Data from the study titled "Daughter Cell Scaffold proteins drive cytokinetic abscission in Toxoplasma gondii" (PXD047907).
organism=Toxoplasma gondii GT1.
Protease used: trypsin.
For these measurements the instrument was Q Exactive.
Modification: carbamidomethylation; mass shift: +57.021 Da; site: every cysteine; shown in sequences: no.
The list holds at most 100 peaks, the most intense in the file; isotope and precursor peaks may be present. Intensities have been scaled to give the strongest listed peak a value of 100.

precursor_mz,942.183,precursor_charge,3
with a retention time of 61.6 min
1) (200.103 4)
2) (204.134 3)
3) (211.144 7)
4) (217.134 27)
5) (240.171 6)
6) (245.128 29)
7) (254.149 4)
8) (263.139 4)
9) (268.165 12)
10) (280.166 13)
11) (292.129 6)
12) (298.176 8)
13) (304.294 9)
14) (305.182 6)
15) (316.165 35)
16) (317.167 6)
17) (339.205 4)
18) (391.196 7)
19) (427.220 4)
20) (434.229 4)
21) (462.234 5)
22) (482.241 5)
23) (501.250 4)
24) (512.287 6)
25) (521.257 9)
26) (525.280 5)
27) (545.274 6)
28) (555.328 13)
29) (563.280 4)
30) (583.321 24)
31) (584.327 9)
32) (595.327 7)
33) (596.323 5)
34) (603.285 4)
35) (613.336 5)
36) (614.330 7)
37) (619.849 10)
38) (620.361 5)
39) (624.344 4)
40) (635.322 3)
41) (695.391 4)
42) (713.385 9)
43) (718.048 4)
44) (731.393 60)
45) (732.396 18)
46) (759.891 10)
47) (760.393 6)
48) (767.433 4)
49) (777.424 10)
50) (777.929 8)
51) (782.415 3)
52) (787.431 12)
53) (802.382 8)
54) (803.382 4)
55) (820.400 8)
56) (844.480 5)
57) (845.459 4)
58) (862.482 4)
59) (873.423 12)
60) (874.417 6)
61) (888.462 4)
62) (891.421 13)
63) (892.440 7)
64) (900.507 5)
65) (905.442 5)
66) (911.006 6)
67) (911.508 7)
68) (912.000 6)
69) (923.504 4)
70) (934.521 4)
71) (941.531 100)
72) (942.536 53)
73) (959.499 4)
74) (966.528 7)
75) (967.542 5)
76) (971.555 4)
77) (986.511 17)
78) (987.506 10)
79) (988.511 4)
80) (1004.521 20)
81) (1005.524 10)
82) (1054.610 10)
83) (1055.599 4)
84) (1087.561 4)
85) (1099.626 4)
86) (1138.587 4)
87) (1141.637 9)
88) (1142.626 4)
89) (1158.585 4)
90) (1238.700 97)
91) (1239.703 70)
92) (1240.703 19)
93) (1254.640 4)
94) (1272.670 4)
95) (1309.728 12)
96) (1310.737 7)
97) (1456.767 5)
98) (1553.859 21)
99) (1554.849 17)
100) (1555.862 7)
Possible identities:
  VYQATWAALPGLPFAPSLPLPLSETGK (firm)
Elemental formula: C135H206N30O36
Calculated mass: 2823.5211 Da
Cleavages seen: 20 of 26
Source protein: Putative coatomer protein complex, subunit alpha (TGGT1_240650, A0A125YGM0)
Protein positions: 1038-1064
Species: Toxoplasma gondii
Measured neutral mass: 2823.527 Da
Stretches of unproven order: V1-Y2, W6-A7, P13-F14, L18-P19, P21-L22, G26-K27
Interpreted peaks: int(QA) at 200.103, y2 at 204.134, int(LP) at 211.144, b2-H2O at 245.128, b2 at 263.139, int(LPG) at 268.165, int(PSL-H2O) at 280.166, int(YQ) at 292.129, int(PSL) at 298.176, y3 at 305.182, int(PFA) at 316.165, int(PFA) isotope at 317.167, b3 at 391.196, int(PLSE) at 427.220, y4 at 434.229, b4 at 462.234, int(PGLPF) at 512.287, y5 at 521.257, b5-H2O at 545.274, b5 at 563.280, int(PGLPFA) at 583.321, int(PGLPFA) isotope at 584.327, int(PFAPSL) at 613.336, y12^2 at 619.849, y7-H2O at 713.385, y7 at 731.393, y7 isotope at 732.396, y15^2 at 777.424, y15^2 isotope at 777.929, b7-H2O at 802.382, b7-H2O isotope at 803.382, b7 at 820.400, y8 at 844.480, y17^2 at 862.482, b8-H2O at 873.423, b8 at 891.421, y18^2 at 911.006, y18^2 isotope at 911.508, y9-H2O at 923.504, b9-H2O at 986.511, b9-H2O isotope at 987.506, b9-H2O 2nd isotope at 988.511, b9 at 1004.521, b9 isotope at 1005.524, y10 at 1054.610, y11 at 1141.637, b11 at 1158.585, y12 at 1238.700, y12 isotope at 1239.703, y12 2nd isotope at 1240.703, b12-NH3 at 1254.640, y25-H2O^2 at 1272.670, y13 at 1309.728, y13 isotope at 1310.737, y15 at 1553.859, y15 isotope at 1554.849, y15 2nd isotope at 1555.862